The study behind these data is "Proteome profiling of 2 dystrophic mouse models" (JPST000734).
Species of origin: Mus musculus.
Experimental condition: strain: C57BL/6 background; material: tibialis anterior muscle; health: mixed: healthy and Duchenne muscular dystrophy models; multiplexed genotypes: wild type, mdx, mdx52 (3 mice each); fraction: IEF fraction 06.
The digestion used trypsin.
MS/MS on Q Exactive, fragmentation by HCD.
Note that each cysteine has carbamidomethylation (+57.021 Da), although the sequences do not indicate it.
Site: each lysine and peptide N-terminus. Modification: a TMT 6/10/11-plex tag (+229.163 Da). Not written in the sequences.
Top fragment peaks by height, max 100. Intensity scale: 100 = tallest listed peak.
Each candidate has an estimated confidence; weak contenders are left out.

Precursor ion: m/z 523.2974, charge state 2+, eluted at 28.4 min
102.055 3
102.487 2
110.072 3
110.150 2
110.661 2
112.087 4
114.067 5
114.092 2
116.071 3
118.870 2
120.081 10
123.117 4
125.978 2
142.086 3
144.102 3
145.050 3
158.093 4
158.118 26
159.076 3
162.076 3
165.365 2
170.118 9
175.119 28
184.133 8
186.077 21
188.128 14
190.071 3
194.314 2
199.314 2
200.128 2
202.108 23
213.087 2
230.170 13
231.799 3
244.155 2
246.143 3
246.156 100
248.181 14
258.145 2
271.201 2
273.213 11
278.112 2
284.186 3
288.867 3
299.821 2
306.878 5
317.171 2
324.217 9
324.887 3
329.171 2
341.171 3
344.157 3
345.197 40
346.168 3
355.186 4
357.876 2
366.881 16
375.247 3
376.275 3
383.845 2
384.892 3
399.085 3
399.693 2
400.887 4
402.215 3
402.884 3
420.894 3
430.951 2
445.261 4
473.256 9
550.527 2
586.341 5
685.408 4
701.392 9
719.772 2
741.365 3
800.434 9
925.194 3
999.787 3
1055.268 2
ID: N[Deamidated]GALVDAR
Estimated confidence: firm, 99%
Mods: deamidation on N1
Formula: C41[13C]4H77N12[15N]O15
Precursor mass error: +3.4 ppm
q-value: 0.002
Source protein: Ankyrin-2 (Ank2, Q8C8R3)
Neutral mass: 1044.580 Da
Order not shown by the fragments: none
Fragment matches: 175.12 is y1, 246.16 is y2, 701.39 is y7, 345.20 is b1, 402.22 is b2, 473.26 is b3, 586.34 is b4, 685.41 is b5, 800.43 is b6, 158.09 is y1-NH3, 344.16 is y3-NH3, 445.26 is a3, 112.09 is R-NH3 immonium, 230.17 is cleaved tag